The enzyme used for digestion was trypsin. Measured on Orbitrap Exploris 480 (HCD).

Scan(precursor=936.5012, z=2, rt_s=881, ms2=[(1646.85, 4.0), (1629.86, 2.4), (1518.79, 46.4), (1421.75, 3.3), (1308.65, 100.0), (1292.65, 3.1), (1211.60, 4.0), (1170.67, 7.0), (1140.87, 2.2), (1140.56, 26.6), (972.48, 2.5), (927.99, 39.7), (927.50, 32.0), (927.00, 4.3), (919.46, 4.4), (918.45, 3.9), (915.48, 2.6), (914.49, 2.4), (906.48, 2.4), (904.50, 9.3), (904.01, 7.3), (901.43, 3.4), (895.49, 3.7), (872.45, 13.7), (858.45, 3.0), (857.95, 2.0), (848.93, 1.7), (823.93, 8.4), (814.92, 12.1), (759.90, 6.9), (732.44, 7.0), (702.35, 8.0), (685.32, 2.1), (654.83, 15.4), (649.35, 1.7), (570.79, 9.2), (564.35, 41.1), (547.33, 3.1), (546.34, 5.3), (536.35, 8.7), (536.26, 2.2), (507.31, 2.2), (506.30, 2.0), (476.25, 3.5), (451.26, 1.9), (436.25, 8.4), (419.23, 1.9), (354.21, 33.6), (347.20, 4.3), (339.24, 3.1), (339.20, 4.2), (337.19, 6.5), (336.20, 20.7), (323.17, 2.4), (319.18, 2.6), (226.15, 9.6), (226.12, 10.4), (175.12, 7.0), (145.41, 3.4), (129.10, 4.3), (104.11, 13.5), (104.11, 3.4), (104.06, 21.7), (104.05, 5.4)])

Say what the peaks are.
{"y1 +R": 175.12, "y3 +TA": 347.20, "y4 +E": 476.25, "y6 +PE": 702.35, "y8 +AQ": 901.43, "y9 +A": 972.48, "y11 +PA": 1140.56, "y11(2+)": 570.79, "y12 +A": 1211.60, "y13 +P": 1308.65, "y13(2+)": 654.83, "y15 +PI": 1518.79, "y15(2+)": 759.90, "y16 +Q": 1646.85, "y16(2+)": 823.93, "y17(2+) +P": 872.45, "b2 +KP": 226.15, "b3 +Q": 354.21, "b4 +P": 451.26, "b5 +I": 564.35, "b7 +PA": 732.44, "b12": 1170.67, "y6-17": 685.32, "y16-18(2+)": 814.92, "b3-18": 336.20, "b3-17": 337.19, "b5-18": 546.34, "b5-17": 547.33, "a5": 536.35, "precursor-18(2+)": 927.50, "precursor-17(2+)": 927.99, "internal PQ": 226.12, "internal PQP": 323.17, "internal QPI": 339.20}

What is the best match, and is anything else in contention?
KPQPIPAPAAAQPEETAR
P(correct): 99%
Could also be: none

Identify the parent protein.
Uncharacterized protein (Amuc_0715, B2UQ17), residues 103 to 120.